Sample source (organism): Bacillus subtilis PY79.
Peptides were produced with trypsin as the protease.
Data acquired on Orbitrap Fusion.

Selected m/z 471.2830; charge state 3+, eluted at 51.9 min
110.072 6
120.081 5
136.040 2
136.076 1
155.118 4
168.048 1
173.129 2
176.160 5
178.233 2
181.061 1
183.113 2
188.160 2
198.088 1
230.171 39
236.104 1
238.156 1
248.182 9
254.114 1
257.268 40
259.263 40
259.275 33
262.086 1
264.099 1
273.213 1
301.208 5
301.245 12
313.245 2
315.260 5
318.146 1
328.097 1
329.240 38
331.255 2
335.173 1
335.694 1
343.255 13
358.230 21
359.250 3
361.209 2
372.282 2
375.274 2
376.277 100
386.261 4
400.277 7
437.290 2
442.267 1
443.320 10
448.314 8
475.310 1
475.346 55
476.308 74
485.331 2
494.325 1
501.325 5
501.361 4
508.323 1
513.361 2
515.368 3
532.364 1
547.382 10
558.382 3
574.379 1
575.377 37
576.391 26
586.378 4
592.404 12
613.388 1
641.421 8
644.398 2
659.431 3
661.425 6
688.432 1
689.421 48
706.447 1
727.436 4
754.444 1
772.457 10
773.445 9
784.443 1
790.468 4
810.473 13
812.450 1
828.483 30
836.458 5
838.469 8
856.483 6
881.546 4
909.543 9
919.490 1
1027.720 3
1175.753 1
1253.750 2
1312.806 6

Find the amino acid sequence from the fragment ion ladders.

The precursor is at m/z 471.2830, its charge is 3+, and its neutral mass is 1410.827 Da.

y series read C-terminus first; origin at water plus a proton (19.018):
y1 376.277: +357.259 = K(+229.16)
y2 475.346: +99.069 = V
y3 576.391: +101.045 = T
Difference between MH+ and the last y ion: 835.44 = residues not identified by this step

We read the b series from the N-terminus, starting from a proton (1.007):
b1 329.240: +328.233 = V with the terminal +229.16
b2 476.308: +147.068 = F
b3 575.377: +99.069 = V
b4 689.421: +114.044 = N
b5 836.458: +147.037 = M(+15.99)
Last b ion to whole peptide (MH+, less water): 557.37 = residues not identified by this step

matched_peptide = [TMT6plex]-VFVNM[Oxidation]TVK[TMT6plex]; calculated_mass = 1410.831 Da.

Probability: 0.99
Peak annotations: y1 at 376.277; b2 at 476.308; y2 at 475.346; b4 at 689.421; cleaved tag at 230.171; b1 at 329.240; b3 at 575.377; y3 at 576.391; a1 at 301.245; a3 at 547.382; b5-CH4SO at 772.457; a2 at 448.314; a4 at 661.425; imm. F at 120.081; b5 at 836.458; y3-H2O at 558.382; y4-CH4SO at 659.431; y1-NH3 at 359.250; int. NM[Oxidation] at 262.086; b6-H2O at 919.490